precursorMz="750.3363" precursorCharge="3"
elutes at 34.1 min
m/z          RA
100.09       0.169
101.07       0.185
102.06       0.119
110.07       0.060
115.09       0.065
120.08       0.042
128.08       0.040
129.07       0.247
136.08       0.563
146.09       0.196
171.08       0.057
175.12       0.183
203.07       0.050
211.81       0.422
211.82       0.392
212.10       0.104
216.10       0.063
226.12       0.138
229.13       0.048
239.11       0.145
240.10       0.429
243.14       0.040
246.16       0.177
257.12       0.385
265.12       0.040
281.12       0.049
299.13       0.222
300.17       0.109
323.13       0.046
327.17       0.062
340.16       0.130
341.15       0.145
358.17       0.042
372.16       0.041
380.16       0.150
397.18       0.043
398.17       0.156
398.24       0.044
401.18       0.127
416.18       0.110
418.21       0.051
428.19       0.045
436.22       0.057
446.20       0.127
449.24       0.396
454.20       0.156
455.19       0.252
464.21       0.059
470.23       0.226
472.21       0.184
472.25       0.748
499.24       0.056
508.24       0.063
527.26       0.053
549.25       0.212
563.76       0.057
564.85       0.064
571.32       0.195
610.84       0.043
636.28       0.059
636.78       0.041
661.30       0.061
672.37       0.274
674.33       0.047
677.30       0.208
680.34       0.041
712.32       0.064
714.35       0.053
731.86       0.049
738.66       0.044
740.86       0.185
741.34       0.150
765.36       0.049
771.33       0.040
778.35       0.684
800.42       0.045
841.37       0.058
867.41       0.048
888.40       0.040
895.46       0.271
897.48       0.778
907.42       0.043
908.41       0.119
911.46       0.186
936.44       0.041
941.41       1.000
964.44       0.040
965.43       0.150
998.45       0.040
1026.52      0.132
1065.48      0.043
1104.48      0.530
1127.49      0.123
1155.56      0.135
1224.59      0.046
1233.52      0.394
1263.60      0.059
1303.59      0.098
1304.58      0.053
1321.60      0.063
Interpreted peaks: 175.12 y1+ +R, 549.25 y4+ +NME, 677.30 y5+ +Q, 778.35 y6+ +T, 941.41 y7+ +Y, 1104.48 y8+ +Y, 1233.52 y9+ +E, 508.24 b9++, 499.24 b9-H2O++, 1127.49 b10-NH3+, 563.76 b10-H2O++, 416.18 internal SDVN, 101.07 Imm-Q, 102.06 Imm-E, 136.08 Imm-Y
Sequence: DMPKSDVNKEYYTQNMER as its M+1 isotope
Estimated confidence: 60%
Lower-ranked matches: DMPKSDVN[+0.9840]KEYYTQNMER - 30%
Either deamidation, or the instrument picked a heavier isotope.
Species: Homo sapiens | Observed mass: 2247.987 Da (M+1 peak)

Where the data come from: Species of origin: Homo sapiens. Recorded for this sample: strain: U2OS; material: cells; extract: SUMO-modified peptides enriched; method: Q Exactive HF, fractionated; fraction: fraction 1. Fragmentation was done with HCD.